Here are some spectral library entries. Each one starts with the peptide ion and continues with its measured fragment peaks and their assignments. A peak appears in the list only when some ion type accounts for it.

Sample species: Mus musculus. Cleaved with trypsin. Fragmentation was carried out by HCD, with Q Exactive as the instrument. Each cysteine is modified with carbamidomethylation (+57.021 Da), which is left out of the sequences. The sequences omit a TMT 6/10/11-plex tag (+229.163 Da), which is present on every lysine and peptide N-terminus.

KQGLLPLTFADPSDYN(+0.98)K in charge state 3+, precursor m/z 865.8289
120.08 (24.5) [imm. F]
136.08 (6.8) [imm. Y]
183.15 (16.7) [int. LP-CO]
211.14 (16.1) [int. LP]
221.13 (10.2) [int. TF-CO]
230.17 (78.2) [intact tag]
249.12 (2.6) [int. TF]
282.11 (5.6) [int. DPS-H2O]
294.18 (10.4) [int. PLT-H2O]
300.12 (9.2) [int. DPS]
312.19 (11.0) [int. PLT]
358.25 (9.7) [b2^2+]
376.28 (87.7) [y1]
386.76 (41.4) [b3^2+]
435.19 (6.7) [int. TFAD]
443.30 (80.5) [b4^2+]
477.24 (3.0) [y6^2+]
491.30 (15.5) [y2]
499.84 (100.0) [b5^2+]
548.37 (12.1) [b6^2+]
587.43 (12.7) [b1]
604.91 (19.8) [b7^2+]
605.41 (22.5) [b7^2+ M+1]
645.32 (2.8) [int. PLTFAD]
646.43 (19.9) [b8-H2O^2+]
646.93 (21.5) [b8-H2O^2+ M+1]
654.37 (31.6) [y3]
655.43 (8.4) [b8^2+]
655.94 (10.1) [b8^2+ M+1]
715.48 (2.6) [b2]
769.39 (10.9) [y4]
772.51 (9.4) [b3]
856.43 (9.4) [y5]
857.60 (16.4) [a4]
885.59 (27.6) [b4]
935.47 (2.9) [y6-H2O]
953.48 (56.2) [y6]
970.68 (9.8) [a5]
998.68 (26.7) [b5]
1068.51 (7.7) [y7]
Probability: 99%

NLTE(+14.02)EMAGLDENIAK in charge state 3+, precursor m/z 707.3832
102.06 (6.8) [imm. E]
104.05 (15.2) [imm. M]
143.12 (7.0) [int. GL-CO]
171.11 (5.0) [int. GL]
203.08 (1.9) [int. MA]
217.08 (5.7) [int. DE-CO]
226.08 (3.5) [int. EN-H2O]
229.12 (3.5) [int. LD]
230.17 (28.2) [intact tag]
242.15 (2.0) [int. AGL]
244.09 (3.9) [int. EN]
245.08 (10.3) [int. DE]
260.11 (1.8) [int. MAG]
273.11 (4.2) [int. E(+14.02)E]
286.14 (5.1) [int. GLD]
341.11 (2.3) [int. DEN-H2O]
344.21 (7.4) [b1]
357.18 (3.6) [int. ENI]
359.12 (4.5) [int. DEN]
376.28 (39.5) [y1]
429.30 (4.2) [a2]
447.31 (100.0) [y2]
457.30 (10.0) [b2]
540.33 (8.9) [b3-H2O]
558.35 (13.2) [b3]
560.40 (12.7) [y3]
657.42 (2.1) [y4-NH3]
674.44 (7.6) [y4]
683.39 (3.3) [b4-H2O]
701.40 (10.6) [b4]
786.46 (1.8) [y5-NH3]
802.45 (2.7) [a5]
803.48 (2.6) [y5]
830.45 (38.7) [b5]
901.48 (1.9) [y6-NH3]
918.51 (3.5) [y6]
933.49 (1.7) [a6]
961.49 (8.3) [b6]
1032.52 (4.5) [b7]
1089.54 (7.0) [b8]
Probability: 90%

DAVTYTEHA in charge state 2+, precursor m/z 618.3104
102.06 (6.5) [imm. E]
110.07 (100.0) [imm. H]
136.08 (13.3) [imm. Y]
209.10 (12.8) [y2-H2O]
227.11 (32.3) [y2]
230.17 (32.1) [intact tag]
249.10 (10.3) [int. EH-H2O]
267.11 (5.7) [int. EH]
338.15 (4.2) [y3-H2O]
345.20 (13.8) [b1]
388.24 (6.1) [a2]
416.23 (21.1) [b2]
487.31 (5.3) [a3]
515.30 (30.8) [b3]
598.34 (12.5) [b4-H2O]
616.35 (23.0) [b4]
751.42 (3.7) [a5]
761.40 (5.5) [b5-H2O]
779.42 (10.6) [b5]
862.45 (9.9) [b6-H2O]
880.46 (7.1) [b6]
991.49 (5.0) [b7-H2O]
1009.50 (6.1) [b7]
Probability: 99%

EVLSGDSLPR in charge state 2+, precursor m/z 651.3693
102.06 (6.6) [imm. E]
112.09 (8.3) [imm. R-NH3]
145.06 (3.0) [int. SG]
157.11 (4.4) [y1-H2O]
158.09 (16.5) [y1-NH3]
173.13 (3.9) [int. LS-CO]
175.12 (35.1) [y1]
201.12 (3.1) [int. LS]
230.17 (63.6) [intact tag]
254.16 (3.5) [y2-H2O]
255.15 (58.9) [y2-NH3]
272.17 (25.1) [y2]
331.22 (22.2) [a1]
359.21 (52.2) [b1]
368.23 (3.0) [y3-NH3]
385.26 (3.5) [y3]
430.29 (9.8) [a2]
454.28 (3.2) [y4-H2O]
458.28 (40.2) [b2]
472.29 (100.0) [y4]
543.37 (3.4) [a3]
571.37 (21.4) [b3]
640.39 (2.6) [b4-H2O]
642.36 (3.1) [precursor-H2O^2+]
642.86 (3.4) [precursor-NH3^2+]
658.40 (7.1) [b4]
715.42 (4.2) [b5]
731.37 (7.4) [y7]
830.45 (44.2) [b6]
844.45 (9.3) [y8]
889.48 (4.0) [a7]
899.47 (8.7) [b7-H2O]
917.48 (20.2) [b7]
943.52 (11.2) [y9]
1002.57 (4.3) [a8]
1030.56 (3.1) [b8]
Probability: 99%